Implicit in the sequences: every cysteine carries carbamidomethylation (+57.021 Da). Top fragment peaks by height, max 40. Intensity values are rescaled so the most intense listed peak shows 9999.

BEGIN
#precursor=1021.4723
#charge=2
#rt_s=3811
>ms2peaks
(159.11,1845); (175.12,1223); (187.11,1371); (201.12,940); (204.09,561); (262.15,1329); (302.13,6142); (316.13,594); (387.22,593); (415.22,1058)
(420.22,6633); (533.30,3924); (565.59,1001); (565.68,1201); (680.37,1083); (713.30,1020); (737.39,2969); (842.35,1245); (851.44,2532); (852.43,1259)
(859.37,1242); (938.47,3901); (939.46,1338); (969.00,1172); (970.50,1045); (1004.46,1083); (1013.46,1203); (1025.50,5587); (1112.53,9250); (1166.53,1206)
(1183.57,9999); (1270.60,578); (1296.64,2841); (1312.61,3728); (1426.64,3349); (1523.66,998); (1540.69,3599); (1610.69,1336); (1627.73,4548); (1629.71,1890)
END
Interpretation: SVDLSNNEASSSNGFLGTSR (0.99)
Mods: none | Chemical formula: C82H132N26O35 | Calculated monoisotopic mass: 2040.9348 Da | Mass error: -2.3 ppm | Share of listed intensity explained: 85% | Bonds covered: 17 of 19 | Residues whose order the peaks leave open: S1-V2, G17-T18
Peak identities:
175.12 → y1
262.15 → y2
420.22 → y4
533.30 → y5
680.37 → y6
737.39 → y7
851.44 → y8
938.47 → y9
1025.50 → y10
1112.53 → y11
1183.57 → y12
1312.61 → y13
1426.64 → y14
1540.69 → y15
1627.73 → y16
187.11 → b2
302.13 → b3
415.22 → b4
859.37 → b8
1166.53 → y12-17
1523.66 → y15-17
1610.69 → y16-17
713.30 → b7-17
842.35 → b8-17
159.11 → a2
387.22 → a4
201.12 → int(LS)
316.13 → int(SNN)

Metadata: The sample is from Homo sapiens. Sample conditions: strain: NB4; material: cells; medium: RPMI-1640; method: label-free nanoLC-MS/MS, Q Exactive, Top10 HCD. Digestion: trypsin. MS/MS fragmentation: HCD.